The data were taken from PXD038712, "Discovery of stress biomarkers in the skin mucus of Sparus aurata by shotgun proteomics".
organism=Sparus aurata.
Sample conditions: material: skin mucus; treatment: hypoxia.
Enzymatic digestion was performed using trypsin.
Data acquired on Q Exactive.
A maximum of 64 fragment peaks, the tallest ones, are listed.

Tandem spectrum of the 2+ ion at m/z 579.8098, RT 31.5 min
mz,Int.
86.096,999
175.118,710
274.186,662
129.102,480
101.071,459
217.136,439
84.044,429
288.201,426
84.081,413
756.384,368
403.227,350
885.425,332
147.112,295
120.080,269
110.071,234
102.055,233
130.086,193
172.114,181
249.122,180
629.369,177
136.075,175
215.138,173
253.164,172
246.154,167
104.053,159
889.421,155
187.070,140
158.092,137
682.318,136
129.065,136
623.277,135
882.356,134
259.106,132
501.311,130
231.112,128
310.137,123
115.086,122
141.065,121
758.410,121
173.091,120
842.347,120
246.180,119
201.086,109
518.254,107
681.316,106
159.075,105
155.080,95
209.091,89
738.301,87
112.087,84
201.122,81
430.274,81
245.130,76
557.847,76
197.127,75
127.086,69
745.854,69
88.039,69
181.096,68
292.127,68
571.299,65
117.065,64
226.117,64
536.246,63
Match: LREELDEVR (0.99)
PTMs: none | Calculated mass: 1157.6041 Da | Precursor error: +0.9 ppm | Species: Sparus aurata | Precursor neutral mass: 1157.605 Da
Peak annotations:
84.044: E-H2O immonium
86.096: L/I immonium
88.039: D immonium
102.055: E immonium
112.087: R-NH3 immonium
158.092: y1-NH3
175.118: y1
253.164: b2-NH3
274.186: y2
403.227: y3
518.254: y4
756.384: b6
885.425: b7
889.421: y7